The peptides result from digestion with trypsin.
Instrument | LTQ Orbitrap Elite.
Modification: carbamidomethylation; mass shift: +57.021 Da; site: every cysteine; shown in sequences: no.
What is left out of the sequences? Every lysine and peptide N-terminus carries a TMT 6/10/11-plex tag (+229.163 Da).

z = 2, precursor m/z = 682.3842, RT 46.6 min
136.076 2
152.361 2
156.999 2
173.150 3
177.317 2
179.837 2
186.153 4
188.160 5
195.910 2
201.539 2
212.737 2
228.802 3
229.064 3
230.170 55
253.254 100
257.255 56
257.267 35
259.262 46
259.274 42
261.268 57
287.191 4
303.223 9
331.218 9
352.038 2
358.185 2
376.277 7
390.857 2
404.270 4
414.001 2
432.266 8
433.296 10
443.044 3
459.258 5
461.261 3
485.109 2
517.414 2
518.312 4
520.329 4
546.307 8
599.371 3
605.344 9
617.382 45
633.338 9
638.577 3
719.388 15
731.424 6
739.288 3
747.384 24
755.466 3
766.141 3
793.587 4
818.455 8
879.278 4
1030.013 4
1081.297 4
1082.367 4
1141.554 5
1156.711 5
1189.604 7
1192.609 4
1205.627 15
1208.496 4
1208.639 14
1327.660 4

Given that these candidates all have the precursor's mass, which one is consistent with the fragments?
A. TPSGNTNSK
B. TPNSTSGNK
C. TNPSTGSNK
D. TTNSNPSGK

D, that is, TTNSNPSGK. b and y ions that find a matching peak: 2 for A, 2 for B, 2 for C and 11 for D.

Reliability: very high, 99%
Explained peaks: intact tag 230.17 | a1 303.22 | b1 331.22 | y1 376.28 | a2 404.27 | b2 432.27 | y2 433.30 | a3 518.31 | y3 520.33 | b3 546.31 | y4-H2O 599.37 | a4 605.34 | y4 617.38 | b4 633.34 | a5 719.39 | y5 731.42 | b5 747.38 | y6 818.46